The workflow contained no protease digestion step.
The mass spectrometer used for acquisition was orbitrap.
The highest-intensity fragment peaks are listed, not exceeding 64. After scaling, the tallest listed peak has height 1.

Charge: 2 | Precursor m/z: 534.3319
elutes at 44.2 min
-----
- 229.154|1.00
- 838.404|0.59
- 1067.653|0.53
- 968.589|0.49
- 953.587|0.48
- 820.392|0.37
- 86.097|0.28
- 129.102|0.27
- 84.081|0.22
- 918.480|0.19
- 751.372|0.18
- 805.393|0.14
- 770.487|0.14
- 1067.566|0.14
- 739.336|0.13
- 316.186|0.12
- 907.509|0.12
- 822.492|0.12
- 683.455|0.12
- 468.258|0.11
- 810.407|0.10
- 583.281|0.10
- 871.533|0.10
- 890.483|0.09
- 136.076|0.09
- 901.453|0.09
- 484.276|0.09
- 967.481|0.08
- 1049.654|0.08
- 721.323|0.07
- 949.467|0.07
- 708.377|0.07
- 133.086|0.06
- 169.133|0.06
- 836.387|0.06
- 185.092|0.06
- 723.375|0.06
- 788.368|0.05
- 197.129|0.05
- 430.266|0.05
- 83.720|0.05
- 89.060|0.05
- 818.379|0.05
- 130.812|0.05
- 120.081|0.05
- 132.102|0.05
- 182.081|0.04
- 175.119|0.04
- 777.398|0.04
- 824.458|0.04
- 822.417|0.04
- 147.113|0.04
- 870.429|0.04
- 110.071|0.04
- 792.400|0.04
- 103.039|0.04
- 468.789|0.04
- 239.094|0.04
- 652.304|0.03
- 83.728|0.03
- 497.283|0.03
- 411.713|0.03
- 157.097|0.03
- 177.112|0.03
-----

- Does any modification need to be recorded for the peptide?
  None.

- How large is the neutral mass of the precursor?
  The value is 1066.649 Da, the product of (m/z − 1.00728) and 2.

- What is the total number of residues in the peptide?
  It contains 10 residues.

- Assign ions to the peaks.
  84.081 -> imm K-NH3, 86.097 -> imm L/I, 132.102 -> y1, 169.133 -> a2, 197.129 -> b2, 468.789 -> b9^2+, 683.455 -> y6, 770.487 -> y7, 871.533 -> y8, 968.589 -> y9, 1067.653 -> parent

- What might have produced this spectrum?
    VPTSPKGRLL	near certain, 98%
Looks chimeric with: VPDRDPASPL (2+), giving 229.154 -> y2, 316.186 -> y3, 468.258 -> b4, 484.276 -> y5, 583.281 -> b5, 751.372 -> b7, 838.404 -> b8, 870.429 -> y8, 967.481 -> y9